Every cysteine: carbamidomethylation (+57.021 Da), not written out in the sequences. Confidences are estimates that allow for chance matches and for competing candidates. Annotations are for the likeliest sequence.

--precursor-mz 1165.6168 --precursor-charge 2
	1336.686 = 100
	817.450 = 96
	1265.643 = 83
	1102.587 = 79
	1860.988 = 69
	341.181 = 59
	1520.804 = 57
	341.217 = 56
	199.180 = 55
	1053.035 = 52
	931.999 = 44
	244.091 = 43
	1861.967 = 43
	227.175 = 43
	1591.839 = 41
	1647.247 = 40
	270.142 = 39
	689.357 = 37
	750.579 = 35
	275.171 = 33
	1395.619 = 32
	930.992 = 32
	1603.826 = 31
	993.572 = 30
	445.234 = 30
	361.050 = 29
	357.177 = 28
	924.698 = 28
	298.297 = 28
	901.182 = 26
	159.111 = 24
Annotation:
  275.171 y2+
  689.357 y6+
  817.450 y7+
  1102.587 y10+
  1265.643 y11+
  1336.686 y12+
  1520.804 y14+
  1591.839 y15+
  1860.988 y18+
  930.992 y18++
  227.175 b2+
  341.217 b3+
  199.180 a2+
  244.091 internal NE
  270.142 internal PTA
  341.181 internal PTAA
  357.177 internal INE
Best hit: IINEPTAAALAYGLDKKGNDQK [secure]
Elemental formula: C102H168N28O34
Calculated monoisotopic mass: 2329.2278 Da
Error: -3.7 ppm
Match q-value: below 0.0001

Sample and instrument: Sample species: Flavobacterium johnsoniae UW101. Conditions of this sample: strain: UW101; extract: SDS-PAGE gel bands, trypsin digest. Digestion: trypsin. MS instrument: Orbitrap Fusion Lumos.